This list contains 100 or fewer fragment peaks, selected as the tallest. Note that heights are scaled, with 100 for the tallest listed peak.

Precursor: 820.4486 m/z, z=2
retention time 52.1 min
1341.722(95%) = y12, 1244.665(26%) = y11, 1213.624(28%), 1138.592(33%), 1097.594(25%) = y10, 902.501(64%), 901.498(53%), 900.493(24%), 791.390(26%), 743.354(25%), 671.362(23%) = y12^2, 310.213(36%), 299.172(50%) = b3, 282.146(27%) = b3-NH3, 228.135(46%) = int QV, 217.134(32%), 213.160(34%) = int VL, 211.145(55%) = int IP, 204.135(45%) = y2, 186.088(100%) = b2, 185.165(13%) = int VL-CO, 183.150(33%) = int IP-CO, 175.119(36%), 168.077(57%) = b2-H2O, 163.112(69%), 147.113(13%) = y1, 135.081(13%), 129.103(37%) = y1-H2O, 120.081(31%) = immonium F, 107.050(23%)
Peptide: QGIPFFGQVLLVDGK plus a sodium ion in place of a proton (+21.982 Da), site not determined, 40%

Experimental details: The sample is from Equus caballus. Sample conditions: material: synovial fluid; extract: native (no depletion). Proteins were cut into peptides with trypsin. Recorded on Q Exactive.